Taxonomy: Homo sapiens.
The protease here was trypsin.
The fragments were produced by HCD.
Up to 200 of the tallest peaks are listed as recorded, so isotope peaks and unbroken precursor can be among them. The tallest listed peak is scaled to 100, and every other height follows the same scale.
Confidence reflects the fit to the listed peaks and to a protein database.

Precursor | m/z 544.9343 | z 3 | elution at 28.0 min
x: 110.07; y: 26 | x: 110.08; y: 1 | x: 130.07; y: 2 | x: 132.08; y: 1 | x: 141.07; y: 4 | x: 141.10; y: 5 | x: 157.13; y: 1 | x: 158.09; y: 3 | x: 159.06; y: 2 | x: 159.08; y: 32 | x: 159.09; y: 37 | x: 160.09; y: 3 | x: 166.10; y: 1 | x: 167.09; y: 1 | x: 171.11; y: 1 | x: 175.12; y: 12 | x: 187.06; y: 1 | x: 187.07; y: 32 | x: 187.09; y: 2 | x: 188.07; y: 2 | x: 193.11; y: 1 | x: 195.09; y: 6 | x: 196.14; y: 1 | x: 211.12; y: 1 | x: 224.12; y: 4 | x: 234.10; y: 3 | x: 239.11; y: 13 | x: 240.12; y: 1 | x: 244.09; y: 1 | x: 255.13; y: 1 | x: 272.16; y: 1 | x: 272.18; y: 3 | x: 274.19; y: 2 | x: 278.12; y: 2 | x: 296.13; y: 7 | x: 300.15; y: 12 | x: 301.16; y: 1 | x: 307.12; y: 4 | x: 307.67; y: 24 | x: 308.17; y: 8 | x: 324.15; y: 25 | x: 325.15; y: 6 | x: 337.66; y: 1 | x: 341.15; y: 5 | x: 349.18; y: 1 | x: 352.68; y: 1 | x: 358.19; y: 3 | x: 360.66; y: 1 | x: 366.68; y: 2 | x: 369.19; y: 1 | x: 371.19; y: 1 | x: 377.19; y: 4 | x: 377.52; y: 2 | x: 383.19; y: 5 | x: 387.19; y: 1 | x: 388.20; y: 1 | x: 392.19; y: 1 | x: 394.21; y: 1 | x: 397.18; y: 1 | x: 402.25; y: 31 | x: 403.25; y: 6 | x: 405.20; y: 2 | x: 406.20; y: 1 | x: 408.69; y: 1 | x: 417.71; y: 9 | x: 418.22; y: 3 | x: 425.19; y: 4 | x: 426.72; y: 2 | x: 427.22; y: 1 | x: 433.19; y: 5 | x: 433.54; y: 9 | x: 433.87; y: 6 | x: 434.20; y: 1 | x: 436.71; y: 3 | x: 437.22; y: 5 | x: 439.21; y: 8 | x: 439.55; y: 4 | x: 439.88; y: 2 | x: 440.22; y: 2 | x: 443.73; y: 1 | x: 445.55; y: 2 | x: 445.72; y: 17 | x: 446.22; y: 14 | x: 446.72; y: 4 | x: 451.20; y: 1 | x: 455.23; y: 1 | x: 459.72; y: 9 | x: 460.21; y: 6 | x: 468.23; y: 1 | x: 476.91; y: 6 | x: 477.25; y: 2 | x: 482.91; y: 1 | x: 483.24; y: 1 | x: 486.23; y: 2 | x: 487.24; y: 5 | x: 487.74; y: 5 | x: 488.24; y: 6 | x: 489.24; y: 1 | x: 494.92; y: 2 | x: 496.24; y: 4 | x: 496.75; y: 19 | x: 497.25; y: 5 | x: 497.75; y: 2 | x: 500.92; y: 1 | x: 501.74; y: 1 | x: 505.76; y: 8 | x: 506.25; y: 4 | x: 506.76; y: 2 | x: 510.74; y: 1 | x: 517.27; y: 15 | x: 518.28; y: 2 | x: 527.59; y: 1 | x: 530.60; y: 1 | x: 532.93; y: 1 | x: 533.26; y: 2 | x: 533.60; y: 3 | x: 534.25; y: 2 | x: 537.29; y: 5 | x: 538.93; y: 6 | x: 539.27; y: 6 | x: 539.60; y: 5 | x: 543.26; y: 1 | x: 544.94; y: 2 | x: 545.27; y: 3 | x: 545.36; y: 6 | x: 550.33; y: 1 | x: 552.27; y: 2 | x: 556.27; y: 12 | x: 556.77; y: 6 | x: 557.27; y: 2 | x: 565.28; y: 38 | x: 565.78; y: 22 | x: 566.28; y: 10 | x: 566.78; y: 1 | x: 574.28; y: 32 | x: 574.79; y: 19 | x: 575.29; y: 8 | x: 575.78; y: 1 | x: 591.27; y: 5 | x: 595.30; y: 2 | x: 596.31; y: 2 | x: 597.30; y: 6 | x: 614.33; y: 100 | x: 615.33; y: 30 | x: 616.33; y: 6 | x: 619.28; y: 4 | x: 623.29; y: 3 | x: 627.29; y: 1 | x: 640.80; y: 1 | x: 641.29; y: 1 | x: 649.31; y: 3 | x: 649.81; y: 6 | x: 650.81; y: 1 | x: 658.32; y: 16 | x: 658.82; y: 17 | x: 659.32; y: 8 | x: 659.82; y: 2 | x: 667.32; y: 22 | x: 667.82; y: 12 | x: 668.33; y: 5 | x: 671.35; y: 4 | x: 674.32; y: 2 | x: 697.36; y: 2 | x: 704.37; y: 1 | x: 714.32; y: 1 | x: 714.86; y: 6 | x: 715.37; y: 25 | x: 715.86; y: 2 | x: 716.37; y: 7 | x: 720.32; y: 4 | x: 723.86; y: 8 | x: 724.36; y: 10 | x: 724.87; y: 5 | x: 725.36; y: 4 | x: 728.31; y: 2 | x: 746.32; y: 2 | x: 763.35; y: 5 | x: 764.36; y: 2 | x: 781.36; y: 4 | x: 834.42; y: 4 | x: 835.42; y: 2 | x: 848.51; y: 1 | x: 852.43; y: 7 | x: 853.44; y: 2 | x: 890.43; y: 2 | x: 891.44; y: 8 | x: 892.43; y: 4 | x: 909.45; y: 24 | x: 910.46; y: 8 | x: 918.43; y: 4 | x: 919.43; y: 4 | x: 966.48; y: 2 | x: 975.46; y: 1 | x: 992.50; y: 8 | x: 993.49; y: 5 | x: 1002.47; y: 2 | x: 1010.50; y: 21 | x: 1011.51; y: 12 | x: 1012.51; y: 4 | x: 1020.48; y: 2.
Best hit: N(+0.98)ALWHTGHTPDQVR
Assignment confidence: confident, 99%
PTMs: deamidation on N1
Formula: C71H105N23O22
Monoisotopic mass: 1631.7805 Da
Fragment matches:
imm. H: 110.07
y1-NH3: 158.09
a2: 159.08
imm. W: 159.09
imm. W+i: 160.09
internal-GH-CO: 167.09
y1: 175.12
b2: 187.07
b2+i: 188.07
internal-GH: 195.09
internal-HT-CO: 211.12
internal-HT: 239.11
internal-HT+i: 240.12
internal-DQ: 244.09
a3: 272.16
y2: 274.19
internal-HTG-H2O: 278.12
internal-HTG: 296.13
b3: 300.15
b3+i: 301.16
y5(2+): 307.67
y5(2+)+i: 308.17
internal-WH: 324.15
internal-WH+i: 325.15
internal-PDQ: 341.15
y6-H2O(2+): 349.18
y6(2+): 358.19
internal-TGHT: 397.18
y3: 402.25
y3+i: 403.25
y7-H2O(2+): 417.71
y7-H2O(2+)+i: 418.22
internal-WHT: 425.19
y7(2+): 426.72
y7(2+)+i: 427.22
internal-HTGH: 433.19
internal-PDQV: 440.22
b8-NH3(2+): 451.20
y8(2+): 455.23
b8(2+): 459.72
b8(2+)+i: 460.21
y12(3+): 482.91
b4: 486.23
y9-H2O(2+): 496.75
y9-H2O(2+)+i: 497.25
y9-H2O(2+)+2i: 497.75
y9(2+): 505.76
y4: 517.27
y4+i: 518.28
precursor-H2O(3+): 538.93
precursor-H2O(3+)+i: 539.27
precursor-H2O(3+)+2i: 539.60
precursor(3+): 544.94
precursor(3+)+i: 545.27
y10-H2O(2+): 565.28
y10-H2O(2+)+i: 565.78
y10-H2O(2+)+2i: 566.28
y10(2+): 574.28
y10(2+)+i: 574.79
y10(2+)+2i: 575.29
a5: 595.30
y5-NH3: 597.30
y5: 614.33
y5+i: 615.33
y5+2i: 616.33
b5: 623.29
y11-H2O(2+): 658.32
y11-H2O(2+)+i: 658.82
y11-H2O(2+)+2i: 659.32
y11-H2O(2+)+3i: 659.82
y11(2+): 667.32
y11(2+)+i: 667.82
y11(2+)+2i: 668.33
y6-H2O: 697.36
y12-H2O(2+): 714.86
y6: 715.37
y6+i: 716.37
y12(2+): 723.86
y12(2+)+i: 724.36
y12(2+)+2i: 724.87
b7-H2O: 763.35
b7: 781.36
y7-H2O: 834.42
y7-H2O+i: 835.42
y7: 852.43
y7+i: 853.44
a8: 890.43
y8-H2O: 891.44
y8: 909.45
y8+i: 910.46
b8: 918.43
b8+i: 919.43
y9: 1010.50
y9+i: 1011.51